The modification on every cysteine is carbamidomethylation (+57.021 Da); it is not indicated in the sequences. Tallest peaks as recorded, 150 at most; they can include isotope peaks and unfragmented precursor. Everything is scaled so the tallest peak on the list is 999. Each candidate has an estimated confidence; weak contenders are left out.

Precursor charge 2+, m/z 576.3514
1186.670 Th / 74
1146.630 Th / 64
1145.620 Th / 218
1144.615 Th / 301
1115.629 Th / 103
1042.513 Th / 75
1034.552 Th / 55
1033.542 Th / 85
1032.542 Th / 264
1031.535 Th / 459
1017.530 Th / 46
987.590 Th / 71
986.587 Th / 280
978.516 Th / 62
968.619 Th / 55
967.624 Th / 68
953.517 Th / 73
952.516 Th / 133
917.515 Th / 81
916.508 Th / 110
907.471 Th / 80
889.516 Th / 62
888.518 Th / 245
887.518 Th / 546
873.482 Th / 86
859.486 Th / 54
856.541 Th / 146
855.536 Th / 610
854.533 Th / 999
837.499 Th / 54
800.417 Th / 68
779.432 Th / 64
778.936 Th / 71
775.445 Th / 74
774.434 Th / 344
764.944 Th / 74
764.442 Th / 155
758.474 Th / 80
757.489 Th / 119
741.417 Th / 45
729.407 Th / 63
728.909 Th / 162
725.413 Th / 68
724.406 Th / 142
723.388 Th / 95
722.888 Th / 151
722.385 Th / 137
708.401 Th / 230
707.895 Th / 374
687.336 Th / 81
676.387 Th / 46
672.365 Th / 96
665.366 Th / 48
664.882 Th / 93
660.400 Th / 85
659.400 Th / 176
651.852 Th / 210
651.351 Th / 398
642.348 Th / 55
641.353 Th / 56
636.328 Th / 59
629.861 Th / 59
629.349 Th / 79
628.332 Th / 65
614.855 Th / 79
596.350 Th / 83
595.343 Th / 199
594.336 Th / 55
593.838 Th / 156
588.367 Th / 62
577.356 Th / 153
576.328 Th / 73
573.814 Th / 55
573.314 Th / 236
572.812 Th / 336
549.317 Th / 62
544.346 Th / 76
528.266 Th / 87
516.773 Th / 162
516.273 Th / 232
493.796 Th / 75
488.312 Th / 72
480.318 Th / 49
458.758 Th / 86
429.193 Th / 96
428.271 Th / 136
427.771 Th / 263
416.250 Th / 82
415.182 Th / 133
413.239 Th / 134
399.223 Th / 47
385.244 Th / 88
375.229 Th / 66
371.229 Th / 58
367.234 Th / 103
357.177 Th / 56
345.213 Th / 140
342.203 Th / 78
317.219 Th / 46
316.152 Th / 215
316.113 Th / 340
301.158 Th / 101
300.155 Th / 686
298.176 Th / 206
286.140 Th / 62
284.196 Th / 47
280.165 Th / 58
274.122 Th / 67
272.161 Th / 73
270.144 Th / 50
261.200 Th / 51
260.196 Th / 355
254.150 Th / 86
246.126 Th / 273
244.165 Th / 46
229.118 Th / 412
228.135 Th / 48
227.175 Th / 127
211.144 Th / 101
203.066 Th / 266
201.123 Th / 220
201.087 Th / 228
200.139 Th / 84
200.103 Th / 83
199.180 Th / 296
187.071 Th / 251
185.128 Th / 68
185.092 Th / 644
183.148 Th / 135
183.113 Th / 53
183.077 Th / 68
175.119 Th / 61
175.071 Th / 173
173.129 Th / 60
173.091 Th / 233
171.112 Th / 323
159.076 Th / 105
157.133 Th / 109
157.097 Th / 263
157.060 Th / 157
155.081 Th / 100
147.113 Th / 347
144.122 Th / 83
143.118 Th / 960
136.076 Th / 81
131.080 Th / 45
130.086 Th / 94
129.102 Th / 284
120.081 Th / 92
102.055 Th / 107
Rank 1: SPLPGVILDIK
Confidence: 90%
Mass error: -6.9 ppm | Matched intensity: 21% | Bond coverage: 7 of 10 | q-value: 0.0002 | Measured neutral mass: 1150.688 Da | Residues the ladder does not order: S1-P2, G5-I7
Annotation:
  129.102 y_1-18
  130.086 y_1-17
  147.113 y_1
  157.097 a_2
  185.092 b_2
  260.196 y_2
  261.200 y_2 M+1
  280.165 b_3-18
  298.176 b_3
  375.229 y_3
  427.771 y_8^2
  428.271 y_8^2 M+1
  488.312 y_4
  757.489 y_7
  837.499 y_8-17
  854.533 y_8
  855.536 y_8 M+1
  856.541 y_8 M+2
  967.624 y_9
Likely co-fragmented peptide: GIIDAILDGSIDKAPTK (3+, m/z 576.32): b_2 171.112, b_3 284.196, y_3 345.213, b_4 399.223, y_4 416.250, y_5 544.346, y_8 859.486, y_9 916.508, y_10 1031.535, y_11 1144.615

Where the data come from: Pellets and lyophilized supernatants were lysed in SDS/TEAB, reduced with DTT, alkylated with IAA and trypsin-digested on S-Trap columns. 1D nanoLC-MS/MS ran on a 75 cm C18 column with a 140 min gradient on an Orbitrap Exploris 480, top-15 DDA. Proteins were digested with trypsin. Spectra were acquired by HCD fragmentation; the instrument was Orbitrap Exploris 480.